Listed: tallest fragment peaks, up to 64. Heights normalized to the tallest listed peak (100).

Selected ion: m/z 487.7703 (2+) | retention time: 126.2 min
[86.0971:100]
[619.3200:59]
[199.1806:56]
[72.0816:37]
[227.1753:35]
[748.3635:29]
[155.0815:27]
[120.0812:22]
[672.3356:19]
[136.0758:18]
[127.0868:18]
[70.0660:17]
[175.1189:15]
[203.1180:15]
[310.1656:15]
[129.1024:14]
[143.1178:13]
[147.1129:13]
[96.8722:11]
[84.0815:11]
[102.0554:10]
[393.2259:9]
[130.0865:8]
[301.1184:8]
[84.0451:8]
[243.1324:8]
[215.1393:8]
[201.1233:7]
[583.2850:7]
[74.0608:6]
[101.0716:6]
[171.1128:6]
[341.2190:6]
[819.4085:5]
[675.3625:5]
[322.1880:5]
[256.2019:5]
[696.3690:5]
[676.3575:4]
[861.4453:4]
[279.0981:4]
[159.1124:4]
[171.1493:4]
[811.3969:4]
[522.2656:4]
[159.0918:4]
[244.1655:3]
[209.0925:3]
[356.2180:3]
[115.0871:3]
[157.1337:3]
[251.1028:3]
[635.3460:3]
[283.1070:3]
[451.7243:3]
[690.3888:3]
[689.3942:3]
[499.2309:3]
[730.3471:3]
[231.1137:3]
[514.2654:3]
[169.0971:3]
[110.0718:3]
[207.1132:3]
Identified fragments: 70.0660 (imm P); 84.0451 (imm E-18); 86.0971 (imm L/I); 102.0554 (imm E); 120.0812 (imm F); 175.1189 (y1); 199.1806 (a2); 215.1393 (internal-LE-28); 227.1753 (b2); 243.1324 (internal-LE); 310.1656 (y5^2); 322.1880 (y2); 356.2180 (b3); 393.2259 (y3); 522.2656 (y4); 619.3200 (y5); 635.3460 (b6-18); 730.3471 (y6-18); 748.3635 (y6); 861.4453 (y7)
Peptide: LLEPEAFR
Probability correct: 0.99
Next best: none
Modified residues: none | Intensity explained: 55% | Cleavages seen: 7 of 7 | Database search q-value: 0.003

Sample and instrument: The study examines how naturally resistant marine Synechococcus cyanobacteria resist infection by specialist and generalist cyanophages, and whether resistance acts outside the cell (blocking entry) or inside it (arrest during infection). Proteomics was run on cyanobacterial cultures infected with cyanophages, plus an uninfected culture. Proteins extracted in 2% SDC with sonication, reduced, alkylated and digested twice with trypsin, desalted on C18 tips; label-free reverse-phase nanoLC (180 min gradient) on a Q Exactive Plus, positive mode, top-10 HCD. Conditions of this sample: organism: Synechococcus; treatment: cyanophage infection. Enzyme: trypsin. Fragmentation was carried out by HCD.